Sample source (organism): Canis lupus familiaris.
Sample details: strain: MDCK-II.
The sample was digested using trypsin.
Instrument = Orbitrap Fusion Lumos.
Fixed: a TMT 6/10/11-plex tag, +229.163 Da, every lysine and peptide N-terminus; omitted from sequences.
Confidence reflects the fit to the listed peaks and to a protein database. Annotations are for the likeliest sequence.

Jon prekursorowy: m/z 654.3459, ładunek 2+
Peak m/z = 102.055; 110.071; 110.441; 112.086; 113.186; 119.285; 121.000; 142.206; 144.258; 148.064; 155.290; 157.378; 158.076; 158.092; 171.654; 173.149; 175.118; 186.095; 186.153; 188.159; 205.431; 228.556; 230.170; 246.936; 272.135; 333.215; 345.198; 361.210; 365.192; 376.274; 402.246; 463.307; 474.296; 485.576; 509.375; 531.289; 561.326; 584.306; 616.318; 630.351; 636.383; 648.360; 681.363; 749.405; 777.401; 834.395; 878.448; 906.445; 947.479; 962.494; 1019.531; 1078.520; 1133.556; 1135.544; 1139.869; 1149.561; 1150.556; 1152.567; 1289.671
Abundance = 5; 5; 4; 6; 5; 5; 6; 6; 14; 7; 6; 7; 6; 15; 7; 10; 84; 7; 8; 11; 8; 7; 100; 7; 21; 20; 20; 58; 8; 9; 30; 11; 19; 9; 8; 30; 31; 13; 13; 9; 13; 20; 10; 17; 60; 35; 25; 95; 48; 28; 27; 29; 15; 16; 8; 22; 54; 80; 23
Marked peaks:
y1+ 175.118
y3+ 402.246
y4+ 531.289
y7+ 834.395
y8+ 947.479
b1+ 361.210
b2+ 474.296
b3+ 561.326
b4+ 648.360
b5+ 777.401
b6+ 906.445
b7+ 1019.531
y1-NH3+ 158.092
y2-NH3+ 272.135
b4-H2O+ 630.351
a1+ 333.215
a5+ 749.405
a6+ 878.448
imm(E) 102.055
imm(R-NH3) 112.086
cleaved tag 230.170
Best hit: MLSSEELNR
Match probability: 0.99
Modified residues: only the fixed ones; Elemental formula: C51[13C]4H95N14[15N]O19S; Monoisotopic mass: 1306.6754 Da; Precursor error: +1.4 ppm; Explained intensity: 59%; Bonds covered: 8 of 8; Organism: Canis lupus; Observed mass: 1306.677 Da